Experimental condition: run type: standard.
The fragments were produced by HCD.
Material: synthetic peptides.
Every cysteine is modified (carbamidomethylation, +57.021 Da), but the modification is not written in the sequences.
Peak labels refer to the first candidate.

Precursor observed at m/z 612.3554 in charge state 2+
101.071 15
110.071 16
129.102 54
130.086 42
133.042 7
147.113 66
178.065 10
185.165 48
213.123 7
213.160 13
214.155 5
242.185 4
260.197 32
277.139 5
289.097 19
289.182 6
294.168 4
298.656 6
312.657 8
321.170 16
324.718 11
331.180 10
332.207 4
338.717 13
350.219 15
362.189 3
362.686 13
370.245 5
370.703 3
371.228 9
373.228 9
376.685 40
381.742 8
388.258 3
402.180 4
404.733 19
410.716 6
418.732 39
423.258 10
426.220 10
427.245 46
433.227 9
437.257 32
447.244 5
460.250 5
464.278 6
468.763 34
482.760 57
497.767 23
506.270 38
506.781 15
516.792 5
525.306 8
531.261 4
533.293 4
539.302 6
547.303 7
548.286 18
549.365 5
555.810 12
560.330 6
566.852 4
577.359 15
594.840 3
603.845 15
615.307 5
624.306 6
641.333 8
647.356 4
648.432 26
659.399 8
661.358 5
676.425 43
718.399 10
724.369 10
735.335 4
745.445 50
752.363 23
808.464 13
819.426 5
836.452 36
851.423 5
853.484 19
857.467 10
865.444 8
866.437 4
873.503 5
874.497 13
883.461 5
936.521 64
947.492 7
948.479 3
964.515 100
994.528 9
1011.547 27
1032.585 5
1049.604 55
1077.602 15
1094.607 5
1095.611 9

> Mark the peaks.
101.07 immonium Q; 110.07 immonium H; 129.10 y1-H2O; 130.09 y1-NH3; 133.04 immonium C(cam); 147.11 y1; 185.17 a2; 213.16 b2; 242.19 y2-H2O; 260.20 y2; 289.10 internal-CQ; 289.18 b5 2+; 294.17 internal-HR; 332.21 b3-H2O; 338.72 b6 2+; 350.22 b3; 370.25 y3-H2O; 371.23 y3-NH3; 388.26 y3; 402.18 internal-CQI; 418.73 b7 2+; 482.76 b8 2+; 497.77 y8-NH3 2+; 531.26 y4-NH3; 539.30 b9 2+; 547.30 y9-NH3 2+; 548.29 y4; 549.37 a5; 555.81 y9 2+; 560.33 b5-NH3; 577.36 b5; 603.85 parent-NH3 2+; 647.36 y5; 648.43 a6; 659.40 b6-NH3; 676.43 b6; 718.40 y6; 808.46 a7; 819.43 b7-NH3; 836.45 b7; 857.47 y7-NH3; 874.50 y7; 936.52 a8; 947.49 b8-NH3; 964.52 b8; 994.53 y8-NH3; 1011.55 y8; 1049.60 a9; 1077.60 b9

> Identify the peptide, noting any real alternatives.
LVHRAVCQIK (very strong)

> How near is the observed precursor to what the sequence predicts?
By calculation the m/z is 612.3557, which means an error of -0.5 ppm.

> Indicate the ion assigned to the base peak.
That peak, m/z 964.515, is b8: the first 8 residues (LVHRAVCQ), charge 1+.